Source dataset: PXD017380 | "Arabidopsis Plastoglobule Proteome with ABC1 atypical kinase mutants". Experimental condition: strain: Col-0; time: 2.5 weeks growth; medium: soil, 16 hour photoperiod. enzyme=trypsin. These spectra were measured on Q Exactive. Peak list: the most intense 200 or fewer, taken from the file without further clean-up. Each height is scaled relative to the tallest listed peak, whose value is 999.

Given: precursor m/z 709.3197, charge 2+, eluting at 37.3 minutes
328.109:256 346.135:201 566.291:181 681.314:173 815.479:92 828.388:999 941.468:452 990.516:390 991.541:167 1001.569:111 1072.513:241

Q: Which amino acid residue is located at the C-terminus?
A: Arginine [R].

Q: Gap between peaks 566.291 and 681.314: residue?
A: gap=115.023; residue=aspartate (D); residue mass=115.027

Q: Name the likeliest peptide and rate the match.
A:
  ESEMIFDYDLR: 99%

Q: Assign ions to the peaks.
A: 566.291 [y4] | 681.314 [y5] | 828.388 [y6] | 941.468 [y7] | 1072.513 [y8] | 328.109 [b3-H2O]

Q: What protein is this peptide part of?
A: Probable 2-carboxy-D-arabinitol-1-phosphatase (At5g22620, Q9FNJ9), residues 118 to 128; number of other genes with the same peptide: 4.

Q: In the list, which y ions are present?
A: y4, y5, y6, y7 and y8.